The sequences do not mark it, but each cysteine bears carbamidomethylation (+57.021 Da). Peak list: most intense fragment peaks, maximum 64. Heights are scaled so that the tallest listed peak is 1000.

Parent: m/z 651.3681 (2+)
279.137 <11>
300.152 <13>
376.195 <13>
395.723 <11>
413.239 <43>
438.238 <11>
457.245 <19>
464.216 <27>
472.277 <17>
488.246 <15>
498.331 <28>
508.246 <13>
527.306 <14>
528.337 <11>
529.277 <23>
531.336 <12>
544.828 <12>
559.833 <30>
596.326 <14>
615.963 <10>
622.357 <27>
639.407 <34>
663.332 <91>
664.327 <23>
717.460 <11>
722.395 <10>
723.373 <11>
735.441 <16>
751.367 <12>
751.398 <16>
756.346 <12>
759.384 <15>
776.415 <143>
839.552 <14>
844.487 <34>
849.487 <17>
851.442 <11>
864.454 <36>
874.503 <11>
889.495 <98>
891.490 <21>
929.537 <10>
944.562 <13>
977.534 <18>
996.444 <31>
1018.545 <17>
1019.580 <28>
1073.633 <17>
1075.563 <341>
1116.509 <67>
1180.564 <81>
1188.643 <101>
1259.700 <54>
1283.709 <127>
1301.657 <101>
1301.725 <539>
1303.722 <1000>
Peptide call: LLGELLK[+72.0211]DNSK (50%) / LLGELLKDNSK[+72.0211] (25%)
These differ only in where the modification sits.
Observed mass: 1300.722 Da
Annotation, taking the likeliest candidate:
* 1301.725 = precursor
* 1075.563 = y9
* 776.415 = y6
* 1188.643 = y10
* 889.495 = y7
* 663.332 = y5
* 413.239 = b4
* 639.407 = b6
* 529.277 = y9-18(2+)
* 1018.545 = y8
* 759.384 = y6-17

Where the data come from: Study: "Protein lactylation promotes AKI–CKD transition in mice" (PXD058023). Organism: Mus musculus. Experimental condition: material: kidney. The digest was prepared with trypsin. Instrument used: timsTOF Pro. The software merged each recognised isotope cluster into one peak at charge 1.